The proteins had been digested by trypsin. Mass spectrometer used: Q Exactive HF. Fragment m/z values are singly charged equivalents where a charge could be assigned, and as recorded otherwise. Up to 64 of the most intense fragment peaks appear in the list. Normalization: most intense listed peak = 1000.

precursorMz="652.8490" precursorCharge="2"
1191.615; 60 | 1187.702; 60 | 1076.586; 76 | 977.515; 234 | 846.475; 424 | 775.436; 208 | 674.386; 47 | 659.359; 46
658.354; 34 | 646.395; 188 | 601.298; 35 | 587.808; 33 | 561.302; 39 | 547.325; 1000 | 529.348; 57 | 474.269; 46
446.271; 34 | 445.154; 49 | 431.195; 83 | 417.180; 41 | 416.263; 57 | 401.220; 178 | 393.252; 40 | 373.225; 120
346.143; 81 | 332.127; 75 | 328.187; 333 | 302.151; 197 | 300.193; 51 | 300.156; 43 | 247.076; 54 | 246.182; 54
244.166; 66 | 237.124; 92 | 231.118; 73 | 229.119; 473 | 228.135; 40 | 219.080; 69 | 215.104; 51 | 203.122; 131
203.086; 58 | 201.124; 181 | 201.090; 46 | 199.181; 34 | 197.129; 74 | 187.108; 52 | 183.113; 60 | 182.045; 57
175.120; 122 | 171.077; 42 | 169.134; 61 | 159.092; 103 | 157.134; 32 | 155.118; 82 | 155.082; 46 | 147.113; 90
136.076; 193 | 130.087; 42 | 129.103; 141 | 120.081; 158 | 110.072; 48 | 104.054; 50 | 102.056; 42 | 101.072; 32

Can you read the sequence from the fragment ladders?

Neutral mass 1303.683 Da (precursor m/z 652.8490, 2+).

y series read C-terminus first; origin at water plus a proton (19.018):
y1 147.113: +128.095 = K
y2 246.182: +99.069 = V
y3 393.252: +147.070 = F
y5 547.325: +154.073 = a gap that fits G + P (order open)
y6 646.395: +99.070 = V
y7 775.436: +129.041 = E
y8 846.475: +71.039 = A
y9 977.515: +131.040 = M
y10 1076.586: +99.071 = V
y11 1191.615: +115.029 = D
From: last y ion; to: whole peptide (MH+); difference: 113.08 = L/I

Take a proton (1.007) as the start and read the b series from the N-terminus:
b2 229.119: +228.112 = a gap that fits D + L/I, or E + V, or M + P (order open)
b3 328.187: +99.068 = V

What the steps support is LDVMAEV[154.073 Da]FVK; they leave the rest open. L is written for L/I.

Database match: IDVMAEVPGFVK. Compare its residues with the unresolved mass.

154.073 = PG (calculated 154.074)
Whole peptide: calculated 1303.685 Da, measured 1303.683.

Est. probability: 99%
Peak identities:
- immonium E, 102.06
- immonium M, 104.05
- immonium F, 120.08
- y1-18, 129.10
- y1-17, 130.09
- y1, 147.11
- int. PG, 155.08
- int. VP-28, 169.13
- int. DV-28, 187.11
- int. VP, 197.13
- int. AE, 201.09
- a2, 201.12
- int. MA, 203.09
- int. VM-28, 203.12
- int. DV, 215.10
- b2, 229.12
- int. VM, 231.12
- y2, 246.18
- int. AEV, 300.16
- a3, 300.19
- int. VMA, 302.15
- b3, 328.19
- int. MAE, 332.13
- int. DVM, 346.14
- y3, 393.25
- int. VPGF, 401.22
- int. DVMA, 417.18
- int. VMAE, 431.20
- y5, 547.33
- y6, 646.40
- y7, 775.44
- y8, 846.48
- y9, 977.52
- y10, 1076.59
- y11, 1191.62